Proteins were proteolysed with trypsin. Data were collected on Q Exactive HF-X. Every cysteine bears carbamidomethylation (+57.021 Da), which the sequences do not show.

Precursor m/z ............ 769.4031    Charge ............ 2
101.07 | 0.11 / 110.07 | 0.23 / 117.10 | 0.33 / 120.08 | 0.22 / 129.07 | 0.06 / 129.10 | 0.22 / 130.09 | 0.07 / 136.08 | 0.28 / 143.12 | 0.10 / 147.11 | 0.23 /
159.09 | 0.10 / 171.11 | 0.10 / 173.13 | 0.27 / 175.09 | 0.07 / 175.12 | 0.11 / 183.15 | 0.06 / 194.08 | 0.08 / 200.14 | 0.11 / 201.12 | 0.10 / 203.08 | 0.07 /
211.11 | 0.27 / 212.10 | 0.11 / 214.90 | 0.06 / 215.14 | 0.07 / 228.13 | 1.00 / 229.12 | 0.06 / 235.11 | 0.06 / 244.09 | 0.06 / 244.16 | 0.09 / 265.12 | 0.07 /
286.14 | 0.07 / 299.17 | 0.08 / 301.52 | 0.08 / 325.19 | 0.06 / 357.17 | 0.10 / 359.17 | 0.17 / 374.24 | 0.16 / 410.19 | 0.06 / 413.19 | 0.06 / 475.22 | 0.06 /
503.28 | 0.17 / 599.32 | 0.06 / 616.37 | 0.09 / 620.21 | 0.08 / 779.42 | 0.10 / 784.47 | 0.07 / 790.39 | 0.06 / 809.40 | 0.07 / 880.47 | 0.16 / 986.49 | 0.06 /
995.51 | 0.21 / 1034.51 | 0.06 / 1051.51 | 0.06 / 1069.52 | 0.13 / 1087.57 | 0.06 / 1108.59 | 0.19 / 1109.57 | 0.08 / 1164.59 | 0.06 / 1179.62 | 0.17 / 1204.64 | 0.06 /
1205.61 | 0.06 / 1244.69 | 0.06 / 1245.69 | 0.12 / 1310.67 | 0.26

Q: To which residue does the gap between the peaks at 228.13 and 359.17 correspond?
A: A difference of 131.04 is observed; it matches methionine (M), residue mass 131.04.

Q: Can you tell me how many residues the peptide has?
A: 13 residues long.

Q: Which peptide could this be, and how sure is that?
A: VQMALDTYIENIK [secure, 99%]

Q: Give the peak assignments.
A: [(228.13, "b(2)"), (136.08, "immonium Y"), (211.11, "b(2)-NH3"), (1310.67, "y(11)"), (147.11, "y(1)"), (129.10, "y(1)-H2O"), (995.51, "y(8)"), (1108.59, "y(9)"), (503.28, "y(4)"), (1179.62, "y(10)"), (359.17, "b(3)"), (880.47, "y(7)"), (374.24, "y(3)"), (101.07, "immonium Q"), (200.14, "a(2)"), (201.12, "internal-LD-CO"), (779.42, "y(6)"), (357.17, "internal-IEN"), (616.37, "y(5)"), (203.08, "internal-MA"), (265.12, "internal-TY"), (130.09, "y(1)-NH3"), (175.09, "internal-MA-CO"), (229.12, "internal-LD"), (413.19, "b(4)-NH3"), (244.09, "internal-EN")]

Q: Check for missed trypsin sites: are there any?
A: None were missed.

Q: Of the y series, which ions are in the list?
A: y1, y3, y4, y5, y6, y7, y8, y9, y10 and y11.

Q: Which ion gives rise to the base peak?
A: For m/z 228.13, the assignment is b(2): the first 2 residues (VQ), charge 1+.